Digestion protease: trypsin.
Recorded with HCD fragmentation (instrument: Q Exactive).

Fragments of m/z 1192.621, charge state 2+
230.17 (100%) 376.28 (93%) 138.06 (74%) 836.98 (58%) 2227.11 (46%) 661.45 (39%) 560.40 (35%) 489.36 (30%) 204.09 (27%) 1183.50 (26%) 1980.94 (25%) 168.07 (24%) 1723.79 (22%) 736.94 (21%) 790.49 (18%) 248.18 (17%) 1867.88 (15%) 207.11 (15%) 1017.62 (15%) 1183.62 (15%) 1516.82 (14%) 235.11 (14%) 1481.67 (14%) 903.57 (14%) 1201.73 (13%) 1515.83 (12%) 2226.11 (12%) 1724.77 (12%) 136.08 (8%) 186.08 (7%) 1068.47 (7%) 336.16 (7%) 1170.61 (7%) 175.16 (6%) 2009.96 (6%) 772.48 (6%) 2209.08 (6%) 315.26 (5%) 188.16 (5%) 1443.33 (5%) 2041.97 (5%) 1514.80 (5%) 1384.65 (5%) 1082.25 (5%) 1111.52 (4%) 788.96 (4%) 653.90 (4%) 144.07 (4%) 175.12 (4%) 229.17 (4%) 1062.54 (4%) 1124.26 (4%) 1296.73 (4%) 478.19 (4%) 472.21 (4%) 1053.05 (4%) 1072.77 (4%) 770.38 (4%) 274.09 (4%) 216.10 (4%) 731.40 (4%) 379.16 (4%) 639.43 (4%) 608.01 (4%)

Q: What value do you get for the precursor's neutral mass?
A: 2383.227 Da. Working: subtract the proton mass 1.00728 from the m/z, then multiply by 2.

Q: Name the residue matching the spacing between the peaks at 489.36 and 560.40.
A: Taking the difference yields 71.04, in agreement with alanine (A), residue mass 71.04.

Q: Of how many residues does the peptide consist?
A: The peptide is 19 residues long.

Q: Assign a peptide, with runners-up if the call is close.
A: AYTNFDAERDALNIETAIK[TMT6plex]
Confidence: 99%

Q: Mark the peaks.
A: y1 = 376.28 | y2 = 489.36 | y3 = 560.40 | y4 = 661.45 | y5 = 790.49 | y6 = 903.57 | y7 = 1017.62 | y9 = 1201.73 | y11^2 = 736.94 | y13^2 = 836.98 | b2 = 235.11 | b3 = 336.16 | b9 = 1068.47 | b10 = 1183.50 | b13 = 1481.67 | b15 = 1723.79 | y5-H2O = 772.48 | a2 = 207.11 | p-H2O^2 = 1183.62 | internal-TN = 216.10 | internal-YTN = 379.16 | internal-DAER = 472.21 | internal-TNFD = 478.19 | Y immonium = 136.08 | cleaved tag = 230.17

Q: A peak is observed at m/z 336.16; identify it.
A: Ion b3 is the peak at m/z 336.16: the first 3 residues (AYT), charge 1+.